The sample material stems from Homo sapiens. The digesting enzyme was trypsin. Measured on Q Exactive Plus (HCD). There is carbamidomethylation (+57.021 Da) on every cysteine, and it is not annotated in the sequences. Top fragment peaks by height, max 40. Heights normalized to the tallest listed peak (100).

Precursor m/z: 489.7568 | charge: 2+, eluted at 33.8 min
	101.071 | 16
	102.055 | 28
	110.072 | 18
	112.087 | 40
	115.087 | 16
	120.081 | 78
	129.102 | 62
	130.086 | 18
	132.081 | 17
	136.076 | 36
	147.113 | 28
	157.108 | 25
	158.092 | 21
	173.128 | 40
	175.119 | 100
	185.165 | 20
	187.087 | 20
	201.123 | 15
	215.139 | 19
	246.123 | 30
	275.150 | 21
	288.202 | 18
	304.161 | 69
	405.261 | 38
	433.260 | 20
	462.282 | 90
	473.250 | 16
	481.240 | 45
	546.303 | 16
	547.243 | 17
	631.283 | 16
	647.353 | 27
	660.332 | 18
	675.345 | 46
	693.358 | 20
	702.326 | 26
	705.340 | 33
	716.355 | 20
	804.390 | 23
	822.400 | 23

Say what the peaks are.
y1+ +R = 175.119, y2+ +E = 304.161, y5+ +LFE = 693.358, y6+ +E = 822.400, b4+ = 546.303, b5+ +E = 675.345, b6+ +E = 804.390, y1-H2O+ = 157.108, y1-NH3+ = 158.092, a5+ = 647.353, parent-NH3++ = 481.240, imm(E) = 102.055, imm(R-NH3) = 112.087, imm(F) = 120.081

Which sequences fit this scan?
RELFEER (prob. 0.99)

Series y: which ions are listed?
y1, y2, y5 and y6.